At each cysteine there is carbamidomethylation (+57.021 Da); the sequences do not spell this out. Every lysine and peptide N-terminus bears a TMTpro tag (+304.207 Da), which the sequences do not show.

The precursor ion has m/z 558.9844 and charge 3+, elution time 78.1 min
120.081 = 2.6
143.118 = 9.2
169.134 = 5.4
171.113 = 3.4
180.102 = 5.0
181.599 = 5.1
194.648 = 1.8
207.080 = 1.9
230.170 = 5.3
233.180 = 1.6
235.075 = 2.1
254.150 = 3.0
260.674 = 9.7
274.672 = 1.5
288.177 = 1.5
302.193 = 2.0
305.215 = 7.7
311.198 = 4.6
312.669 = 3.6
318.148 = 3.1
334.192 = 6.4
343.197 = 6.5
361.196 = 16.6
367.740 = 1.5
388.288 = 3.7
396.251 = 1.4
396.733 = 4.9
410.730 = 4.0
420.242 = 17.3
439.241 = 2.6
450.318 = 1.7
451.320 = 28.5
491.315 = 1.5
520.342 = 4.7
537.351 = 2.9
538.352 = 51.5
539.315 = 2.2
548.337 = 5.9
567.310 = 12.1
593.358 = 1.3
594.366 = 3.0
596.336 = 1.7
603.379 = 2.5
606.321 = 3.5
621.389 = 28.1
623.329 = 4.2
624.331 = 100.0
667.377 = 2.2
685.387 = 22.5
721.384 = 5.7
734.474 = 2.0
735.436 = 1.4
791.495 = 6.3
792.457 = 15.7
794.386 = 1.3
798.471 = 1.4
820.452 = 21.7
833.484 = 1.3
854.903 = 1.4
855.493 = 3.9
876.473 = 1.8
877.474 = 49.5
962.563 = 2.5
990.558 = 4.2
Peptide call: DFGPVGIM(+15.99)SK - 99%
Calculated mass: 1673.9308 Da
Explained intensity: 82%
Bonds covered: 9 of 9
Precursor neutral mass: 1673.931 Da
Residues whose order the peaks leave open: none
Annotated peaks:
F immonium: 120.08
internal GI-CO: 143.12
internal GI: 171.11
internal M(+15.99)S-CO: 207.08
internal M(+15.99)S: 235.08
internal GPV: 254.15
y2-H2O++: 260.67
whole tag: 305.22
y3-CH4SO++: 311.20
internal GIM(+15.99): 318.15
y3-H2O++: 334.19
y3++: 343.20
b1+: 420.24
y1+: 451.32
y2-H2O+: 520.34
y2+: 538.35
a2+: 539.32
b2+: 567.31
a3+: 596.34
b3-H2O+: 606.32
y3-CH4SO+: 621.39
b3+: 624.33
y3-H2O+: 667.38
y3+: 685.39
b4+: 721.38
y4-CH4SO+: 734.47
y5-CH4SO+: 791.50
a5+: 792.46
y4+: 798.47
b5+: 820.45
y5+: 855.49
b6+: 877.47
a7+: 962.56
b7+: 990.56

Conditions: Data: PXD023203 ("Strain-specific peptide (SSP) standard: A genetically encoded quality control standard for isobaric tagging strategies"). The biological material was derived from Mus musculus. Sample details: material: liver; mixed channels: liver from 8 mouse strains (129S1/SvImJ, A/J, C57BL/6J, CAST/EiJ, NOD/ShiLtJ, NZO/HlLtJ, PWK/PhJ, WSB/EiJ). The protease here was trypsin. Acquisition: HCD on Orbitrap Eclipse.